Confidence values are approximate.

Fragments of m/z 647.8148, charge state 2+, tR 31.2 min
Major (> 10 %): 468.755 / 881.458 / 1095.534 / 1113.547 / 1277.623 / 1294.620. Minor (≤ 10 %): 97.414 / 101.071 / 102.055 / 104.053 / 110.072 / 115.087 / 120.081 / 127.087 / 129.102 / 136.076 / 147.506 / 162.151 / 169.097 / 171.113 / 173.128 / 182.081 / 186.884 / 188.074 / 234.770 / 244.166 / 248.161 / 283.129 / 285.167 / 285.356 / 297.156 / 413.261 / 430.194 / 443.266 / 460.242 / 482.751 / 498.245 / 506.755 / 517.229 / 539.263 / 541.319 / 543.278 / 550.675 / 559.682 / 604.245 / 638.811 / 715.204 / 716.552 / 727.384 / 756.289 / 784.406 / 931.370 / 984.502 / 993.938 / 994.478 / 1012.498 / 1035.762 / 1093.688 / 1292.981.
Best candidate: RQKQGEGPMTY, firm
Theoretical neutral mass: 1293.6136 Da
Precursor mass error: +1.1 ppm
Backbone bonds with an ion: 8 of 10
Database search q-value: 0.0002
Source protein: Grainyhead-like protein 2 homolog (GRHL2, Q6ISB3)
Location: 259-269
Precursor neutral mass: 1293.615 Da
Residues whose order the peaks leave open: R1-Q2, G5-E6
Explained peaks: 101.071 (imm Q); 102.055 (imm E); 104.053 (imm M); 136.076 (imm Y); 182.081 (y1); 283.129 (y2); 285.167 (b2); 413.261 (b3); 498.245 (b9-NH3^2+); 506.755 (b9^2+); 541.319 (b4); 638.811 (precursor-H2O^2+); 727.384 (b6); 784.406 (b7); 881.458 (b8); 984.502 (a9); 1012.498 (b9); 1095.534 (b10-H2O); 1113.547 (b10); 1294.620 (precursor)

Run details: Sample source (organism): Homo sapiens. Experimental condition: material: ovarian tumor tissue; clinical group: high-grade serous ovarian carcinoma; extract: MHC class I immunoprecipitated peptides (W6/32). Take into account that no protease digestion was applied to these peptides. Instrument for these spectra: Q Exactive HF.